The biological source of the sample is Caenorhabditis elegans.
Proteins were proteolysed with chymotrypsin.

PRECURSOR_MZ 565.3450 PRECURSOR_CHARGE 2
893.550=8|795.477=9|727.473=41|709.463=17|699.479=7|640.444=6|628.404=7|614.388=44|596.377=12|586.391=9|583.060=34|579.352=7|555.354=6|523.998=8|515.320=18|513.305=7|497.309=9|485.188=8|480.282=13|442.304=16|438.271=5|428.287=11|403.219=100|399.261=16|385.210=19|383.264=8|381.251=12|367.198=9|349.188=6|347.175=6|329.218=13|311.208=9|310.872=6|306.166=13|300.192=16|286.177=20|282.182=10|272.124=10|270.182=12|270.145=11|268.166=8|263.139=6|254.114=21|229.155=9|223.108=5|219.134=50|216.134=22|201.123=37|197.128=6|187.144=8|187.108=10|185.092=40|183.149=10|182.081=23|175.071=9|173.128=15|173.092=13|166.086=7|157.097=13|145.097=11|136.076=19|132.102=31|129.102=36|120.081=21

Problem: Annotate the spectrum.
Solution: 132.102 is y1 +L, 219.134 is y2 +S, 306.166 is y3 +S, 403.219 is y4 +P, 216.134 is b2 +SK, 329.218 is b3 +I, 515.320 is b5 +SV, 614.388 is b6 +V, 727.473 is b7 +L, 201.123 is y2-18, 385.210 is y4-18, 311.208 is b3-18, 497.309 is b5-18, 596.377 is b6-18, 709.463 is b7-18, 893.550 is b9-18, 586.391 is a6, 699.479 is a7, 157.097 is PS-28 internal, 175.071 is SS internal, 185.092 is PS internal, 187.108 is SV internal, 254.114 is PSS-18 internal, 268.166 is SVV-18 internal, 272.124 is PSS internal, 282.182 is ISV-18 internal, 286.177 is SVV internal, 300.192 is ISV internal, 399.261 is ISVV internal, 428.287 is KISV internal

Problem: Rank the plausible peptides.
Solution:
1) SKISVVLPSSL (confident)

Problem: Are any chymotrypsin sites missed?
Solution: Count: 0.